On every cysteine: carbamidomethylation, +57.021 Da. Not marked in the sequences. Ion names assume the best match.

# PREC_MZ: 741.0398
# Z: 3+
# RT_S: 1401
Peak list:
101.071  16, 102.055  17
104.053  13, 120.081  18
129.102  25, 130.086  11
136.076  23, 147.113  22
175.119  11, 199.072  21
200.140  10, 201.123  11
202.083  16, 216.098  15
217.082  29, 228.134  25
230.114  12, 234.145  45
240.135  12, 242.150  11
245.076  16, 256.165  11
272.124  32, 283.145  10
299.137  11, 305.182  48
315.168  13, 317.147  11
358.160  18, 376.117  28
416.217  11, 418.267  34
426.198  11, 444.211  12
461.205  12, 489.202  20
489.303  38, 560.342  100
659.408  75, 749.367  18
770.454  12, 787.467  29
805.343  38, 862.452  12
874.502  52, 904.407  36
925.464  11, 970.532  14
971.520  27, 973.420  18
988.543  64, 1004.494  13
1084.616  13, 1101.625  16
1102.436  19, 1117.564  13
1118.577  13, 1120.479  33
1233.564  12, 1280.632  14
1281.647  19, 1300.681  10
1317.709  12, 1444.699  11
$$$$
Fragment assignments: 147.113 (y(1) +K) | 234.145 (y(2) +S) | 305.182 (y(3) +A) | 418.267 (y(4) +L) | 489.303 (y(5) +A) | 560.342 (y(6) +A) | 659.408 (y(7) +V) | 787.467 (y(8) +Q) | 874.502 (y(9) +S) | 988.543 (y(10) +N) | 1101.625 (y(11) +L) | 1317.709 (y(13) +SE) | 376.117 (b(3) +MN[+0.9840]E) | 489.202 (b(4) +I) | 805.343 (b(7) +STQ) | 904.407 (b(8) +V) | 1120.479 (b(10) +SE) | 1233.564 (b(11) +L) | 129.102 (y(1)-H2O) | 130.086 (y(1)-NH3) | 201.123 (y(4)-NH3++) | 970.532 (y(10)-H2O) | 971.520 (y(10)-NH3) | 1300.681 (y(13)-NH3) | 973.420 (b(9)-H2O) | 461.205 (a(4)) | 199.072 (SE-H2O internal) | 200.140 (QV-CO internal) | 202.083 (NS internal) | 216.098 (SQ internal) | 217.082 (SE internal) | 228.134 (QV internal) | 230.114 (TQ internal) | 242.150 (VAA internal) | 245.076 (N[+0.9840]E internal) | 256.165 (AAL internal) | 299.137 (STQ-H2O internal) | 315.168 (QVS internal) | 317.147 (STQ internal) | 358.160 (N[+0.9840]EI internal) | 416.217 (STQV internal) | 444.211 (QVSE internal) | 101.071 (Q immonium) | 102.055 (E immonium) | 104.053 (M immonium)
Ranked matches: {"MN[+0.9840]EISTQVSELNSQVAALASK": 0.95}
Mods: deamidation on N2
Elemental formula: C92H157N25O36S
Calculated monoisotopic mass: 2220.0944 Da
Precursor error: +1.4 ppm
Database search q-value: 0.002
Source protein: Major outer membrane lipoprotein Lpp (lpp, Q9KNA6)
Species: Vibrio cholerae
Residues whose order the peaks leave open: M1-E3, S5-Q7, S9-E10

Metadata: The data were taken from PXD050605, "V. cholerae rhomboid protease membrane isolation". This sample is of Vibrio cholerae O1 biovar El Tor str. N16961 origin. The sample: strain: N16961; material: membrane fraction; fraction: gel band 10. Proteins were cut into peptides with trypsin. Data acquired on Orbitrap Fusion Lumos.